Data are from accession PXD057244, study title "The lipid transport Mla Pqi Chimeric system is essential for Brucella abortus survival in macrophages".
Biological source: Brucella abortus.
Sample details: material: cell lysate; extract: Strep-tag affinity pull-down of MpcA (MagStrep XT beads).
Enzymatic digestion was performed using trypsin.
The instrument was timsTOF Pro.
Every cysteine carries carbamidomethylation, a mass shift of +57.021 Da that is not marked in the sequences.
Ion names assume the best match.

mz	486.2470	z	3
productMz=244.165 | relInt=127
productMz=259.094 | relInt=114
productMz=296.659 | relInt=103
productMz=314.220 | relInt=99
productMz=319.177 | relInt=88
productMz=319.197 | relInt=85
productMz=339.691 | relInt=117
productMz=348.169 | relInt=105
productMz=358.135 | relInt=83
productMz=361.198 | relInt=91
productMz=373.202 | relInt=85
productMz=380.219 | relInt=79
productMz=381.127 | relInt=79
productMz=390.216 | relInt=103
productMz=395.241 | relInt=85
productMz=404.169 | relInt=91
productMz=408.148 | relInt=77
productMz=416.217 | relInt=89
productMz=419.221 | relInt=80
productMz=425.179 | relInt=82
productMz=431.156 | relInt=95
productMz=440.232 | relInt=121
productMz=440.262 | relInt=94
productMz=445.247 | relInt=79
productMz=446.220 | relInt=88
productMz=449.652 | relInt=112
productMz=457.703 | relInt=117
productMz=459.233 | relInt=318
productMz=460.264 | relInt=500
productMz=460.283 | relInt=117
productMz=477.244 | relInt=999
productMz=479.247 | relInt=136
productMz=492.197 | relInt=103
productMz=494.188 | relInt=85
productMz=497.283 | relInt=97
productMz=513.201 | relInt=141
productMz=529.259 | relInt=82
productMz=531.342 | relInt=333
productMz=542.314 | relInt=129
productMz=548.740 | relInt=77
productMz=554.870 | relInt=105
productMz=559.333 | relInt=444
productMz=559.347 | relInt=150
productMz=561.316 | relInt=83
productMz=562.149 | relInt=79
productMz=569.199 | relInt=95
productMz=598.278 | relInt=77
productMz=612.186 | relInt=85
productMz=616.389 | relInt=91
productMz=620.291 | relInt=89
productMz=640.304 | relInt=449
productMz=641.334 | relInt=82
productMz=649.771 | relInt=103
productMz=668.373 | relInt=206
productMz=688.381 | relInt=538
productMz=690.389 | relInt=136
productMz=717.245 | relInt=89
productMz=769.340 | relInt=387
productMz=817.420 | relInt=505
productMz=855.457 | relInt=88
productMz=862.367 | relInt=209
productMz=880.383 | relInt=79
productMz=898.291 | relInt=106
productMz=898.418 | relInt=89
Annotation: 390.216 -> y3; 477.244 -> y4; 640.304 -> y5; 769.340 -> y6; 361.198 -> b3; 460.264 -> b4; 559.333 -> b5; 688.381 -> b6; 817.420 -> b7; 459.233 -> y4-H2O; 880.383 -> y7-H2O; 542.314 -> b5-NH3; 531.342 -> a5; 259.094 -> internal EE; 494.188 -> internal EYSN
Matches:
  FRGVVEEYSNTR, probability 0.99
Modifications: none
Elemental formula: C63H97N19O21
Mass error: +5.8 ppm
Intensity explained: 50%
Bonds covered: 7 of 11
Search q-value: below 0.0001
Taxon: Brucella abortus
Neutral mass: 1455.719 Da